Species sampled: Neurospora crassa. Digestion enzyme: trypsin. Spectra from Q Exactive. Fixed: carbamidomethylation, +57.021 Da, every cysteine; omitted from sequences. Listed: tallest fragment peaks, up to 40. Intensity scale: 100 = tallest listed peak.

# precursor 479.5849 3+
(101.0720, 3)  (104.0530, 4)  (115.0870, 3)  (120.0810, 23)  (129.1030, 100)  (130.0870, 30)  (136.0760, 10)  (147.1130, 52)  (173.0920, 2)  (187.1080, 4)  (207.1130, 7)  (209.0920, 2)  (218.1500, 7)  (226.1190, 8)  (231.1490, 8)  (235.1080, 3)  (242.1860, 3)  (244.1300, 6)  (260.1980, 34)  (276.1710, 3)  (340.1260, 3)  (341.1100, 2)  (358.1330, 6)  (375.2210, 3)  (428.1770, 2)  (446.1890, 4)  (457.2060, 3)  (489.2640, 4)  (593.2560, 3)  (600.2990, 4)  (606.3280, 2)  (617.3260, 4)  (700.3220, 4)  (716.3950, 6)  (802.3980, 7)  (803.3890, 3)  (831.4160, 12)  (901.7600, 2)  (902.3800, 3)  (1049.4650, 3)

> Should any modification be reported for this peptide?
None.

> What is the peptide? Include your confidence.
KFSDKDVQNDIK
Estimated confidence: 0.99

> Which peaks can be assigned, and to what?
129.10 = y1-H2O+ | 147.11 = y1+ | 260.20 = y2+ | 130.09 = y1-NH3+ | 120.08 = immonium F | 831.42 = y7+ | 207.11 = internal FS-CO | 802.40 = b7-H2O+ | 244.13 = internal DK | 716.40 = y6+ | 446.19 = internal SDKD | 617.33 = y5+ | 489.26 = y4+ | 600.30 = y5-NH3+ | 276.17 = b2+ | 242.19 = y2-H2O+ | 235.11 = internal FS | 803.39 = b7-NH3+ | 375.22 = y3+ | 101.07 = immonium Q | 457.21 = internal DVQN | 606.33 = b5+

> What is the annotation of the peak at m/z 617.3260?
The peak at m/z 617.3260 is the ion y5+, which here means the last 5 residues (QNDIK), charge 1+.